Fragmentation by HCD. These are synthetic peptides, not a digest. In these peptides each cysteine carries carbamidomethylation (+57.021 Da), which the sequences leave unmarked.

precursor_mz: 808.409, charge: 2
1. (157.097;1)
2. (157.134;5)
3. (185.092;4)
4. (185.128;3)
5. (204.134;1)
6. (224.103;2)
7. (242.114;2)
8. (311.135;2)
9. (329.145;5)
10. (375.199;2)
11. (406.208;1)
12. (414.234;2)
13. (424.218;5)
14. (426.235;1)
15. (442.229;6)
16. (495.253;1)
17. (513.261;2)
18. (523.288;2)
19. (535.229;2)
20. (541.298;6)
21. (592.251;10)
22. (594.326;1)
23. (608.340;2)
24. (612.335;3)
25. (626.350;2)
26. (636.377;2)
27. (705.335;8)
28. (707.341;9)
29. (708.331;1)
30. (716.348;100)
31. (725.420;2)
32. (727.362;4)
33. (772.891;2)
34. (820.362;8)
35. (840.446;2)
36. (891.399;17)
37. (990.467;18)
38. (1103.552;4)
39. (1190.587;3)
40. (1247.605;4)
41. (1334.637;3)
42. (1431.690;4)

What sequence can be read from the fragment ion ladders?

The precursor has m/z 808.409 and charge 2+, which gives a neutral mass of 1614.803 Da.

y ladder (C-terminus first), start = water + proton (19.018):
y2 204.134: +185.116 = a gap, perhaps G + K
y4 375.199: +171.065 = a gap, perhaps G + N
y5 535.229: +160.030 = C(+57.02)
y6 592.251: +57.022 = G
y7 705.335: +113.084 = L/I
y8 820.362: +115.027 = D
y9 891.399: +71.037 = A
y10 990.467: +99.068 = V
y11 1103.552: +113.085 = L/I
y12 1190.587: +87.035 = S
y13 1247.605: +57.018 = G
y14 1334.637: +87.032 = S
y15 1431.690: +97.053 = P
Taking the last y ion from MH+ leaves 184.12 = a gap, perhaps A + L/I

b-ion ladder, read starting at the N-terminus, from a single proton (1.007):
b2 185.128: +184.121 = a gap, perhaps A + L/I
b ion 426.235: +241.107 = a gap (residues unknown)
b ion 626.350: +200.115 = a gap, perhaps L/I + S, or T + V
b ion 725.420: +99.070 = V

What the steps support is (184.121 Da)PSGSLVADLGC(171.065 Da)(185.116 Da); they leave the rest open. L stands for leucine or isoleucine, which have the same mass.

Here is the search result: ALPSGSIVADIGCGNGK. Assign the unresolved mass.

184.121: AL, 184.121 by calculation
171.065: GN, 171.064 by calculation
185.116: GK, 185.116 by calculation
Whole peptide: calculated 1614.804 Da, measured 1614.803.

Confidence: very high, 99%
Labelled peaks:
mz,ion
204.134,y2
375.199,y4
535.229,y5
592.251,y6
705.335,y7
820.362,y8
891.399,y9
990.467,y10
1103.552,y11
1190.587,y12
1247.605,y13
1334.637,y14
1431.690,y15
716.348,y15++
772.891,y16++
185.128,b2
426.235,b5
626.350,b7
725.420,b8
707.341,y15-H2O++
495.253,b6-H2O
608.340,b7-H2O
157.134,a2
157.097,internal-PS-CO
185.092,internal-PS
224.103,internal-PSG-H2O
242.114,internal-PSG
329.145,internal-PSGS
442.229,internal-PSGSI
541.298,internal-PSGSIV